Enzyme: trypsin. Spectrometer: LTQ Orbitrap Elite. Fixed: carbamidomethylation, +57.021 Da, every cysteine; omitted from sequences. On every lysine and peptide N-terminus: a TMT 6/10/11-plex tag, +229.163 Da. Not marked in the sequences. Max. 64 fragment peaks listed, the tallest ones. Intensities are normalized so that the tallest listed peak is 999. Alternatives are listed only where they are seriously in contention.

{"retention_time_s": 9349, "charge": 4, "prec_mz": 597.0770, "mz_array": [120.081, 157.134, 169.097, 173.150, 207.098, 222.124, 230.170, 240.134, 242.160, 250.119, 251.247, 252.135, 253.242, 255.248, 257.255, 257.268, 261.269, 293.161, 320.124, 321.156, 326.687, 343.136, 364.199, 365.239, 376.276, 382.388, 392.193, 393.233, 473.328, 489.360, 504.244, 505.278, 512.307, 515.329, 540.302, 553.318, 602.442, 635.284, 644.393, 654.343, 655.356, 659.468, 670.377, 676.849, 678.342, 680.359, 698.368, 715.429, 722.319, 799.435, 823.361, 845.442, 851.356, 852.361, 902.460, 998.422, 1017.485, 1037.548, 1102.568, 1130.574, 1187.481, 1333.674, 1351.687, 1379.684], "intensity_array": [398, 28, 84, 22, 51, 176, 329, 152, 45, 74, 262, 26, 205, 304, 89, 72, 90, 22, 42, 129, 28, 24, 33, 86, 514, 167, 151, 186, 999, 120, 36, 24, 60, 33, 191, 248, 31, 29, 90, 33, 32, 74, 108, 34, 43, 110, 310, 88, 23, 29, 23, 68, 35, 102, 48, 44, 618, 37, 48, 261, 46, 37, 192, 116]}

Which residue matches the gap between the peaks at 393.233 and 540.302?
Observed difference: 147.069. Matching residue: phenylalanine (F). Residue mass: 147.068.

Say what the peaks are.
376.276 y1 | 473.328 y2 | 644.393 y4 | 715.429 y5 | 393.233 b1 | 540.302 b2 | 698.368 b4 | 845.442 b5 | 902.460 b6 | 1017.485 b7 | 1130.574 b8 | 680.359 b4-H2O | 365.239 a1 | 512.307 a2 | 670.377 a4 | 169.097 PA internal | 240.134 PAA internal | 320.124 FGD internal | 120.081 imm. F | 230.170 cleaved tag

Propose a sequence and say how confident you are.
{"YFGTFGDLSTPAAIAGNPK": "secure"}
Another precursor seems to contribute: NCMSEFMGLIK (3+, m/z 596.65): 489.360 y2 | 504.244 b2 | 602.442 y3 | 635.284 b3 | 659.468 y4 | 722.319 b4 | 851.356 b5 | 998.422 b6